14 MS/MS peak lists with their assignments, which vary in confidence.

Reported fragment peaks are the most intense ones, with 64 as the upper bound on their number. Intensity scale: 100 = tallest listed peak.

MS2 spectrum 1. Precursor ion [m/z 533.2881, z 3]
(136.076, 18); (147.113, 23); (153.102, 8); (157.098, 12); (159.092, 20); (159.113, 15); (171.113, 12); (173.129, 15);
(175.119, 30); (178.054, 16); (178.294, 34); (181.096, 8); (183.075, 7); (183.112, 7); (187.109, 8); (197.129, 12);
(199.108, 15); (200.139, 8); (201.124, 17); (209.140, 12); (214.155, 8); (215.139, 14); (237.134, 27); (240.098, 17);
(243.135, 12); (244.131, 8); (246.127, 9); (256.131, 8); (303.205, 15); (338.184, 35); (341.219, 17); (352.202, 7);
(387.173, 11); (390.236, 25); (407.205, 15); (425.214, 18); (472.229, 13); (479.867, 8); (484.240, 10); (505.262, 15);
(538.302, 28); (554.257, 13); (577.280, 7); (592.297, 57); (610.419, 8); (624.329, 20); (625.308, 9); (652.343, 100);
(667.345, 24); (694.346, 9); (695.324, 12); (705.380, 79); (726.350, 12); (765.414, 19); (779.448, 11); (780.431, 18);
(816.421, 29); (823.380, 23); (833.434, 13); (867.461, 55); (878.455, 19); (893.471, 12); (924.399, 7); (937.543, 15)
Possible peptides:
  HVSTLNIQLSDSK(+27.99)K	0.75
  HVSTLNIQLSDSKK(+27.99)	0.10
Protein: Myosin-11 (Myh11, O08638)
Peak labels for the first candidate: y1+ (147.113) | y2+ (303.205) | y3+ (390.236) | y4+ (505.262) | y5+ (592.297) | y6+ (705.380) | y7+ (833.434) | b2+ (237.134) | b4+ (425.214) | b5+ (538.302) | b6+ (652.343) | b7+ (765.414) | b8+ (893.471) | y3-NH3++ (187.109) | y4-H2O++ (244.131) | y7-NH3+ (816.421) | b4-H2O+ (407.205) | a2+ (209.140) | int(LS-CO) (173.129) | int(LS-H2O) (183.112) | int(TL-H2O) (197.129) | int(LS) (201.124) | int(TL) (215.139) | int(LNI) (341.219)

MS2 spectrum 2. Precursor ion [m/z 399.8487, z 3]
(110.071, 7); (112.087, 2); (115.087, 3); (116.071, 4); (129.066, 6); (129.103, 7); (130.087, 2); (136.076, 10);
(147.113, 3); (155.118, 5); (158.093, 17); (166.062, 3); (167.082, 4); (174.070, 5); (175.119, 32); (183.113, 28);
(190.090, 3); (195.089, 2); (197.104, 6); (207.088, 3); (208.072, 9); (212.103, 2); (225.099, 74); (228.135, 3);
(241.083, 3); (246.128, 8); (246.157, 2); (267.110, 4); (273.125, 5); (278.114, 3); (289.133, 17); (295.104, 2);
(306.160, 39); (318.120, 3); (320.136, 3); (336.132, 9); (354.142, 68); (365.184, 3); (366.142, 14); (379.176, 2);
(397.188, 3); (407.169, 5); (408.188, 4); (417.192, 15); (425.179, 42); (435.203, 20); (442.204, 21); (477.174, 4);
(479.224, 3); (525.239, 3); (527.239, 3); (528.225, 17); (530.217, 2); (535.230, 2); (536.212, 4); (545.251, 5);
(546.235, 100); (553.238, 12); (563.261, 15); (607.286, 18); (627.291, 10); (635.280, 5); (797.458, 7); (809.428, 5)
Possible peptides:
  SHEAQVQ(-17.03)EMR	0.30
  SHEAQ(-17.03)VQEMR	0.15
Peak labels for the first candidate: y1+ (175.119) | y2+ (306.160) | y3+ (435.203) | y4+ (546.235) | b2+ (225.099) | b3+ (354.142) | b4+ (425.179) | b5+ (553.238) | y1-NH3+ (158.093) | y2-NH3+ (289.133) | y3-H2O+ (417.192) | y4-H2O+ (528.225) | y5-H2O+ (627.291) | b2-H2O+ (207.088) | b3-H2O+ (336.132) | b4-H2O+ (407.169) | b5-H2O+ (535.230) | b5-NH3+ (536.212) | b6-NH3+ (635.280) | a2+ (197.104) | a5+ (525.239) | int(QV) (228.135) | int(Q(-17.03)E) (241.083) | int(HE) (267.110) | Imm-H (110.071) | Imm-R-NH3 (112.087)

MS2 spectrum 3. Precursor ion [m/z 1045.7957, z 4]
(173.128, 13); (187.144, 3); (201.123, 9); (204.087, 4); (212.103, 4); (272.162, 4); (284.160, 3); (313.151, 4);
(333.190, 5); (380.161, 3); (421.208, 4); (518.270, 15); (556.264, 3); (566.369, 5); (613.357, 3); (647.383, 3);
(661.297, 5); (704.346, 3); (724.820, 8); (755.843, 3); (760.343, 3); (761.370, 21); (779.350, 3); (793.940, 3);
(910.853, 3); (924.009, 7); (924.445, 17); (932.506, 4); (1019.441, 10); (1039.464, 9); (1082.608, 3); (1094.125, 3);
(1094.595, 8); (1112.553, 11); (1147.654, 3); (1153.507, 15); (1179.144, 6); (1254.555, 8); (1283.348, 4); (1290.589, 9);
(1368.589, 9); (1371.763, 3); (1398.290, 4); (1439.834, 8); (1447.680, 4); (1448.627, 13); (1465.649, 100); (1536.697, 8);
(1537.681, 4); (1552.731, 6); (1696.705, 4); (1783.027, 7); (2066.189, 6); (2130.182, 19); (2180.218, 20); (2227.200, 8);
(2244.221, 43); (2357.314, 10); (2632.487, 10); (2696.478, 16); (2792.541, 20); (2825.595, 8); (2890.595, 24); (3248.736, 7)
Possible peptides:
  TVAPSTC(+57.02)SKPTC(+57.02)PPPELLGGPSVFIFPPKPK(+57.02)DTLMISR	0.15
  TVAPSTC(+57.02)SKPTC(+57.02)PPPELLGGPSVFIFPPK(+57.02)PKDTLMISR	0.10
  TVAPSTC(+57.02)SKPTC(+57.02)PPPELLGGPSVFIFPPKPKDTLM(+57.02)ISR	0.10
Peak labels for the first candidate: y13++ (793.940) | y15++ (924.009) | y18+ (2130.182) | y20+ (2244.221) | y21+ (2357.314) | y21++ (1179.144) | y24+ (2696.478) | y26+ (2890.595) | y29+ (3248.736) | b2+ (201.123) | b3+ (272.162) | b12+ (1290.589) | y20-NH3+ (2227.200) | b11-H2O+ (1112.553) | a2+ (173.128) | int(GGP) (212.103) | int(PSV) (284.160) | int(PPPE) (421.208) | int(PSTC(+57.02)SK) (661.297)

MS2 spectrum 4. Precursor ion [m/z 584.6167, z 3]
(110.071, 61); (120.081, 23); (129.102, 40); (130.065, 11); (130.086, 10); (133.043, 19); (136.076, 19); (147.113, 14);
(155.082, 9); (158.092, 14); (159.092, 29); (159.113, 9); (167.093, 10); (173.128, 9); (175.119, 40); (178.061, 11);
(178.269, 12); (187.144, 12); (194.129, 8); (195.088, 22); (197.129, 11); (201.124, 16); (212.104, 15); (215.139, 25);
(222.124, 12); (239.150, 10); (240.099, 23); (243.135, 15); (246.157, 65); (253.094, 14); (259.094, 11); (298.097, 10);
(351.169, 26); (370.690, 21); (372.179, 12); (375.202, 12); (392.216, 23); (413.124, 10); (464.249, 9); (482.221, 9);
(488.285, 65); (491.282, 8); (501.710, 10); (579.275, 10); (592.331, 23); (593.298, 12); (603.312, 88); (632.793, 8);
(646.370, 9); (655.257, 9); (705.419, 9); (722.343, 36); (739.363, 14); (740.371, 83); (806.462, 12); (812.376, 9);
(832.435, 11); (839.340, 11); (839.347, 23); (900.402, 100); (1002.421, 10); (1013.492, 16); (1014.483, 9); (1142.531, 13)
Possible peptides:
  KQE(-18.01)LEEIC(+57.02)HDLEAR	0.45
Peak labels: y1+ (175.119) | y2+ (246.157) | y3+ (375.202) | y4+ (488.285) | y5+ (603.312) | y6+ (740.371) | y6++ (370.690) | y7+ (900.402) | y8+ (1013.492) | y9+ (1142.531) | y13++ (812.376) | b6+ (739.363) | b10++ (632.793) | y1-NH3+ (158.092) | b2-H2O+ (239.150) | b2-H2O++ (120.081) | b3-NH3+ (351.169) | b4-NH3+ (464.249) | b5-NH3+ (593.298) | b6-NH3+ (722.343) | int(QE(-18.01)-CO) (212.104) | int(LE-CO) (215.139) | int(QE(-18.01)) (240.099) | int(LE) (243.135) | int(HD) (253.094) | int(EE) (259.094) | int(C(+57.02)H) (298.097) | int(LEE) (372.179) | int(C(+57.02)HD) (413.124) | Imm-H (110.071) | Imm-C(cam) (133.043)

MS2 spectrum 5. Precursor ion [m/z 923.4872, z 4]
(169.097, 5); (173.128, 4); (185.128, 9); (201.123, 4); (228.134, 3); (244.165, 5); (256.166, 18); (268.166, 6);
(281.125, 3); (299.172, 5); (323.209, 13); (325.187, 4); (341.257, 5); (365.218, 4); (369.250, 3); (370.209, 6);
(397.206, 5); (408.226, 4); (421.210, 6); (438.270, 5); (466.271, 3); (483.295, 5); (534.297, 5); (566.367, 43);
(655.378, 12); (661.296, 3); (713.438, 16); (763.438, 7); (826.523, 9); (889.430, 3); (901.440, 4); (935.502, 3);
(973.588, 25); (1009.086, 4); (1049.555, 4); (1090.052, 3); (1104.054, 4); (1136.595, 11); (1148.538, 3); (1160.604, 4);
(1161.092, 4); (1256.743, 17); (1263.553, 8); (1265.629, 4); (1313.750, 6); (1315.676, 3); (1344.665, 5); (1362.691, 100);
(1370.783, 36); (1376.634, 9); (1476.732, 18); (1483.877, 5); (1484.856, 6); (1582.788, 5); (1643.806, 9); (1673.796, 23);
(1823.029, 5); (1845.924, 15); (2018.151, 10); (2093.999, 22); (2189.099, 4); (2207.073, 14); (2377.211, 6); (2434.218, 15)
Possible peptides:
  VDK(+42.01)TVAPSTC(+57.02)SKPTC(+57.02)PPPELLGGPSVFIFPPKPK	0.20
  VDKTVAPSTC(+57.02)SK(+42.01)PTC(+57.02)PPPELLGGPSVFIFPPKPK	0.15
Peak labels for the first candidate: y2+ (244.165) | y5+ (566.367) | y6+ (713.438) | y7+ (826.523) | y8+ (973.588) | y11+ (1256.743) | y12+ (1313.750) | y13+ (1370.783) | y14+ (1483.877) | y17+ (1823.029) | y19++ (1009.086) | b21++ (1161.092) | int(LGG) (228.134) | int(VAP) (268.166) | int(PPK) (323.209) | int(LGGP) (325.187) | int(FIF) (408.226) | int(PPPE) (421.210) | int(PPPEL) (534.297) | int(PSTC(+57.02)SK) (661.296)

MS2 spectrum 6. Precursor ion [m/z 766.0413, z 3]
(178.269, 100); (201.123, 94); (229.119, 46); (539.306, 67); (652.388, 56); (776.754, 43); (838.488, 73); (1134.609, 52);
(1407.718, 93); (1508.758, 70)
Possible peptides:
  VEDMAELTC(+57.02)LNE(-18.01)ASVLHNLR	0.35
Peak labels: y4+ (539.306) | y5+ (652.388) | y7+ (838.488) | y10+ (1134.609) | y12+ (1407.718) | y13+ (1508.758) | b2+ (229.119) | a2+ (201.123)

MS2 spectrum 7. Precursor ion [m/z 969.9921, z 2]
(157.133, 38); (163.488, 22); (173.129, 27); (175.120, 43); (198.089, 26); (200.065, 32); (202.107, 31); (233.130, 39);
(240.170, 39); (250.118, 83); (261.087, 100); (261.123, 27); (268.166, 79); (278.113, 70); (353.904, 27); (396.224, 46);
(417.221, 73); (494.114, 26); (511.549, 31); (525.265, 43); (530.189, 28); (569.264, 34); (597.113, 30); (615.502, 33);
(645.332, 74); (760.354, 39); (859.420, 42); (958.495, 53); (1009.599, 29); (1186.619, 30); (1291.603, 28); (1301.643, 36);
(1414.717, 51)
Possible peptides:
  (+26.02)-LQQELDDLVVDLDNQR	0.90
Monoisotopic mass: 1937.9694 Da
Peak labels: y1+ (175.120) | y3+ (417.221) | y5+ (645.332) | y6+ (760.354) | y7+ (859.420) | y8+ (958.495) | y10+ (1186.619) | y11+ (1301.643) | y12+ (1414.717) | b2+ (268.166) | b3+ (396.224) | b4+ (525.265) | a2+ (240.170)

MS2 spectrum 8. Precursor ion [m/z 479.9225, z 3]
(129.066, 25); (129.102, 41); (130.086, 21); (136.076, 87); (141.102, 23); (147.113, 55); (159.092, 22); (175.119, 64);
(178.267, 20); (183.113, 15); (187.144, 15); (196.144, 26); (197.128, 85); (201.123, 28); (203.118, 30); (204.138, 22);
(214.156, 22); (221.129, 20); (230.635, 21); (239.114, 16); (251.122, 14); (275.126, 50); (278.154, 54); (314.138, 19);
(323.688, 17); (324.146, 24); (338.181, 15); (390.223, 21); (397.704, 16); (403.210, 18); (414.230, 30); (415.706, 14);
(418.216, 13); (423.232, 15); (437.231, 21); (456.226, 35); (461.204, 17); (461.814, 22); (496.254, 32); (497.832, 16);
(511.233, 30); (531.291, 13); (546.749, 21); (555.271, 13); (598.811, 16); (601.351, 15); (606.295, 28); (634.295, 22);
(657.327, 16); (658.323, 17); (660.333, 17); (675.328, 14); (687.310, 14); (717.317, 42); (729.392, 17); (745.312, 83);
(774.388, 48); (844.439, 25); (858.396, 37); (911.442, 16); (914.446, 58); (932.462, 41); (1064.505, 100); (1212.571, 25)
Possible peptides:
  QIATLHAQVT(-18.01)DMK	0.45
  QIATLHAQVTD(-18.01)MK	0.40
Protein: Myosin-9 (Myh9, Q8VDD5)
Peak labels for the first candidate: y1+ (147.113) | y2+ (278.154) | y7+ (774.388) | y8+ (911.442) | y8++ (456.226) | y11++ (598.811) | b4+ (414.230) | y1-H2O+ (129.102) | y1-NH3+ (130.086) | b6-H2O++ (323.688) | b8-H2O++ (423.232) | a2+ (214.156)

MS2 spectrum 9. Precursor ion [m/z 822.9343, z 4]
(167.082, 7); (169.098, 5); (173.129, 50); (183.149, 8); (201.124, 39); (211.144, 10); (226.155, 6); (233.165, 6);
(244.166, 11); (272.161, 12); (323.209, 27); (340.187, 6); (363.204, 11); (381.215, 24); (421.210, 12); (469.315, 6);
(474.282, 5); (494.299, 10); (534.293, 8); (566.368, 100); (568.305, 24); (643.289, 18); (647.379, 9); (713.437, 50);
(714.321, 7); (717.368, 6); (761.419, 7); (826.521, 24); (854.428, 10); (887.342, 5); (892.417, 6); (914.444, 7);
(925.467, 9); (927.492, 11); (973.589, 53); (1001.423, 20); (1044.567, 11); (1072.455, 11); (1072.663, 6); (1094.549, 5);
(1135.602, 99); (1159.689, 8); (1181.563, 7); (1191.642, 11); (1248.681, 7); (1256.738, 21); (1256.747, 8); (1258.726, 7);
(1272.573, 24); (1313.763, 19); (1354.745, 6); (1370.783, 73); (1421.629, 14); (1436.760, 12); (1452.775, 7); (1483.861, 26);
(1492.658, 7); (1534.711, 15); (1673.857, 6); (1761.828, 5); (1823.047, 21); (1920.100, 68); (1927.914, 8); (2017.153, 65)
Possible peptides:
  TVAPS(-18.01)TC(+57.02)SKPTC(+57.02)PPPELLGGPSVFIFPPKPK	0.30
  TVAPST(-18.01)C(+57.02)SKPTC(+57.02)PPPELLGGPSVFIFPPKPK	0.20
  TVAPSTC(+57.02)S(-18.01)KPTC(+57.02)PPPELLGGPSVFIFPPKPK	0.20
  TVAPSTC(+57.02)SKPT(-18.01)C(+57.02)PPPELLGGPSVFIFPPKPK	0.15
Peak labels for the first candidate: y2+ (244.166) | y4+ (469.315) | y5+ (566.368) | y6+ (713.437) | y7+ (826.521) | y8+ (973.589) | y9+ (1072.663) | y10+ (1159.689) | y11+ (1256.738) | y12+ (1313.763) | y13+ (1370.783) | y14+ (1483.861) | y17+ (1823.047) | y18+ (1920.100) | y19+ (2017.153) | b2+ (201.124) | b3+ (272.161) | b9+ (914.444) | b12+ (1272.573) | y2-H2O+ (226.155) | a2+ (173.129) | int(PS(-18.01)) (167.082) | int(AP) (169.098) | int(PPK) (323.209) | int(PEL) (340.187) | int(PPPE) (421.210) | int(PPPEL) (534.293) | int(PS(-18.01)TC(+57.02)SK) (643.289) | int(PPPELL) (647.379)

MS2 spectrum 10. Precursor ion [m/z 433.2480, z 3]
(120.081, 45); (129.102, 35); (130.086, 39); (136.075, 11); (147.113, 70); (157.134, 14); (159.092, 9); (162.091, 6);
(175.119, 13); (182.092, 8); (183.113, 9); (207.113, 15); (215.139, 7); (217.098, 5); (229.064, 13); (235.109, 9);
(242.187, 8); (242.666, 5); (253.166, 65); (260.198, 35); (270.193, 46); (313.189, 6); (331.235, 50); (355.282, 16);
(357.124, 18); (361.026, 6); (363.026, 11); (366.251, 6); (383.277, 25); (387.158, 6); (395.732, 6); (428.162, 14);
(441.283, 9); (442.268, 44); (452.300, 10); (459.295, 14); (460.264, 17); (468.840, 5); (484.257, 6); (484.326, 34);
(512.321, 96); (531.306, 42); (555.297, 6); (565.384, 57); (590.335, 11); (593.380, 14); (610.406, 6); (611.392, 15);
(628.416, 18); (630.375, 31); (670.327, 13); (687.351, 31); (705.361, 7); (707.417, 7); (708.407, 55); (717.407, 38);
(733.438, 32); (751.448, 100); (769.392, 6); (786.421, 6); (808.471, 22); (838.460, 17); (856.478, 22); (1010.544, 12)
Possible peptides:
  LRLEVN(-17.03)MQALK	0.75
Peak labels: y1+ (147.113) | y2+ (260.198) | y3+ (331.235) | y4+ (459.295) | y5+ (590.335) | y6+ (687.351) | y7+ (786.421) | b2+ (270.193) | b3+ (383.277) | b4+ (512.321) | b5+ (611.392) | b6+ (708.407) | b8++ (484.257) | y1-H2O+ (129.102) | y1-NH3+ (130.086) | y2-H2O+ (242.187) | y4-H2O+ (441.283) | y4-NH3+ (442.268) | y6-NH3+ (670.327) | y7-NH3+ (769.392) | y9-H2O+ (1010.544) | b2-NH3+ (253.166) | b3-NH3+ (366.251) | b5-H2O+ (593.380) | a3+ (355.282) | a4+ (484.326) | int(N(-17.03)M) (229.064) | int(QAL) (313.189) | int(N(-17.03)MQ) (357.124) | int(N(-17.03)MQA) (428.162)

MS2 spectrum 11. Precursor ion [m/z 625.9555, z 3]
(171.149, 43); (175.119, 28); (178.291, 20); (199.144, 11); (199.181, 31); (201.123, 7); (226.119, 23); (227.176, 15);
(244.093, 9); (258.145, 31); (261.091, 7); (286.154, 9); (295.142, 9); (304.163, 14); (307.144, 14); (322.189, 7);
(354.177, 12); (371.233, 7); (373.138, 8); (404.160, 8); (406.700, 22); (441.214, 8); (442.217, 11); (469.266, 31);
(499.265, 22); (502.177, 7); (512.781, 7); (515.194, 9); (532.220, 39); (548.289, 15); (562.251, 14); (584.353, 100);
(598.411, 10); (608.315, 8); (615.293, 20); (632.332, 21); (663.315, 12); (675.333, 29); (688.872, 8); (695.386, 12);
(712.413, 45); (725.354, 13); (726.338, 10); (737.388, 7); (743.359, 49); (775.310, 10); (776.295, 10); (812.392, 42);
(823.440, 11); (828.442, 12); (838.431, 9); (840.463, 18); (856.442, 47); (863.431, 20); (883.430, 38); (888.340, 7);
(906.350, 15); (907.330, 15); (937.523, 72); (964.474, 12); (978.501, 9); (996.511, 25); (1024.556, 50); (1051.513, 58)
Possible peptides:
  KLEEDQIIMEDQN(-17.03)C(+57.02)K	0.50
  KLEEDQIIMEDQ(-17.03)NC(+57.02)K	0.20
Peak labels for the first candidate: y2+ (307.144) | y3+ (404.160) | y4+ (532.220) | y6+ (776.295) | y7+ (907.330) | b3+ (371.233) | b6+ (743.359) | b7+ (856.442) | y4-NH3+ (515.194) | b6-H2O+ (725.354) | b6-NH3+ (726.338) | b7-H2O+ (838.431) | a7+ (828.442)

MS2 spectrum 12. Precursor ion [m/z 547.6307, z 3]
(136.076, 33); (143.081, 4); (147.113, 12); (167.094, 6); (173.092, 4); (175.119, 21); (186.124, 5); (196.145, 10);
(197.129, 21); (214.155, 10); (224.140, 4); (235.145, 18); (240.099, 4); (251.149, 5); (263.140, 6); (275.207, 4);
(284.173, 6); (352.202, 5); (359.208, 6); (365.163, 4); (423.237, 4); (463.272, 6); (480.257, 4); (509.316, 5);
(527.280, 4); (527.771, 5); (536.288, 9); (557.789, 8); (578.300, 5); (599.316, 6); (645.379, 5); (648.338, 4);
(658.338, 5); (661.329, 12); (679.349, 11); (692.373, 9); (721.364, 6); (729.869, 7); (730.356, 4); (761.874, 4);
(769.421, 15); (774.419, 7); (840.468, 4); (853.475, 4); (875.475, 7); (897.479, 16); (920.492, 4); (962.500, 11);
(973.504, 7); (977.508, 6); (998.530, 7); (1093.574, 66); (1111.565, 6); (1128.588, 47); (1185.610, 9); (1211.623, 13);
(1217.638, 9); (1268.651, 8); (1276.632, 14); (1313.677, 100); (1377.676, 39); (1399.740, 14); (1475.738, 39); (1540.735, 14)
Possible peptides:
  QIATLHAQVTDM(+57.02)KK	0.35
Peak labels: y1+ (147.113) | y2+ (275.207) | y3+ (463.272) | y4+ (578.300) | y5+ (679.349) | y8+ (977.508) | y9++ (557.789) | y12+ (1399.740) | y5-H2O+ (661.329) | y8-H2O++ (480.257) | b2-H2O+ (224.140) | b5-H2O+ (509.316) | b7-H2O++ (359.208) | b8-H2O++ (423.237) | a2+ (214.155)

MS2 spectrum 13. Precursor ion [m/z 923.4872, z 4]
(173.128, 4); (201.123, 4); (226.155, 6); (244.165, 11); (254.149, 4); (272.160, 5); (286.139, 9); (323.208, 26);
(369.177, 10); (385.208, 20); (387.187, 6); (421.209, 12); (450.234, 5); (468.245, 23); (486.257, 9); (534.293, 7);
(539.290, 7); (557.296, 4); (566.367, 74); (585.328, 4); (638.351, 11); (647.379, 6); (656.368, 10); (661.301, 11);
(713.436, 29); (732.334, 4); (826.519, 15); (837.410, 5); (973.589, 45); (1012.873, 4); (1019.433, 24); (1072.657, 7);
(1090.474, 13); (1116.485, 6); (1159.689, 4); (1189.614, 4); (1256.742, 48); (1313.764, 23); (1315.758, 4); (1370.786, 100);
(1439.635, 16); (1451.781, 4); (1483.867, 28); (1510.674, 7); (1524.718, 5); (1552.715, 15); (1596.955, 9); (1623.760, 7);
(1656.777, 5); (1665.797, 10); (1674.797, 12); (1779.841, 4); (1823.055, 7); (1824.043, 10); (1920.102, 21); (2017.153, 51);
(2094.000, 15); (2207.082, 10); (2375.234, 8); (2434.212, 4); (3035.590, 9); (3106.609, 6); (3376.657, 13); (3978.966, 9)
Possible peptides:
  VDK(+42.01)TVAPSTC(+57.02)SKPTC(+57.02)PPPELLGGPSVFIFPPKPK	0.90
Chemical formula: C169H268N40O48S2; Monoisotopic mass: 3689.9201 Da
Peak labels: y2+ (244.165) | y5+ (566.367) | y6+ (713.436) | y7+ (826.519) | y8+ (973.589) | y9+ (1072.657) | y10+ (1159.689) | y11+ (1256.742) | y12+ (1313.764) | y13+ (1370.786) | y14+ (1483.867) | y15+ (1596.955) | y17+ (1823.055) | y18+ (1920.102) | y19+ (2017.153) | y28+ (3035.590) | y29+ (3106.609) | b3+ (385.208) | b4+ (486.257) | b5+ (585.328) | b6+ (656.368) | b15+ (1674.797) | y2-H2O+ (226.155) | b4-H2O+ (468.245) | b6-H2O+ (638.351) | b15-H2O+ (1656.777) | int(TV-CO) (173.128) | int(TV) (201.123) | int(K(+42.01)T-H2O) (254.149) | int(K(+42.01)T) (272.160) | int(DK(+42.01)) (286.139) | int(PPK) (323.208) | int(DK(+42.01)T-H2O) (369.177) | int(DK(+42.01)T) (387.187) | int(PPPE) (421.209) | int(PPPEL) (534.293) | int(PPPELL) (647.379) | int(PSTC(+57.02)SK) (661.301) | y17+ isotope (1824.043)

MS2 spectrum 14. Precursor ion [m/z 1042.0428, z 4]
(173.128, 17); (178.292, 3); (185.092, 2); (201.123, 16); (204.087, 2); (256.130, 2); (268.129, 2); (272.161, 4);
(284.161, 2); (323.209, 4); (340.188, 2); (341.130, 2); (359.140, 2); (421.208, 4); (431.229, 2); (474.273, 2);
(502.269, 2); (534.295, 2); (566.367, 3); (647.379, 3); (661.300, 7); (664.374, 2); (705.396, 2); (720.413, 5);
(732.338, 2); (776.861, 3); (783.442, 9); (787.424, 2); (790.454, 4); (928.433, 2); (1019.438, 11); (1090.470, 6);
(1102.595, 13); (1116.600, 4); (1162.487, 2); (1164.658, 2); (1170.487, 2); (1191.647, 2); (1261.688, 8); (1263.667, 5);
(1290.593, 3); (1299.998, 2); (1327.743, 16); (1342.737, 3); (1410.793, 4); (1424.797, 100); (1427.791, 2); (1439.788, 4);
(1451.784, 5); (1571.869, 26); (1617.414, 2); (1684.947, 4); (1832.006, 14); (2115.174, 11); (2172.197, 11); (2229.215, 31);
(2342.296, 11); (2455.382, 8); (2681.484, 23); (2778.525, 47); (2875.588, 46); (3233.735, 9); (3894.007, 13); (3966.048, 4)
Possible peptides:
  TVAPSTC(+57.02)SKPTC(+57.02)PPPELLGGPSVFIFPPKPK(+42.01)DTLMISR	0.40
Peak labels: y6+ (720.413) | y9+ (1102.595) | y11+ (1327.743) | y11++ (664.374) | y12+ (1424.797) | y13+ (1571.869) | y14+ (1684.947) | y15+ (1832.006) | y18+ (2115.174) | y19+ (2172.197) | y20+ (2229.215) | y21+ (2342.296) | y22+ (2455.382) | y24+ (2681.484) | y25+ (2778.525) | y26+ (2875.588) | y29+ (3233.735) | y35+ (3894.007) | b2+ (201.123) | b3+ (272.161) | b12+ (1290.593) | a2+ (173.128) | int(PS) (185.092) | int(APS) (256.130) | int(PSV) (284.161) | int(PPK) (323.209) | int(PEL) (340.188) | int(PTC(+57.02)-H2O) (341.130) | int(PTC(+57.02)) (359.140) | int(PPPE) (421.208) | int(PSVF) (431.229) | int(PPPEL) (534.295) | int(PPPELL) (647.379) | int(PSTC(+57.02)SK) (661.300) | int(PPKPK(+42.01)D) (705.396)

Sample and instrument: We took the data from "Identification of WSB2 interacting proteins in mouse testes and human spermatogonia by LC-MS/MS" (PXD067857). The study covers Homo sapiens and Mus musculus. Digestion enzyme: trypsin. MS instrument: Orbitrap Fusion Lumos. Multiply charged fragments may be listed at their singly charged m/z, since the data were charge-deconvoluted.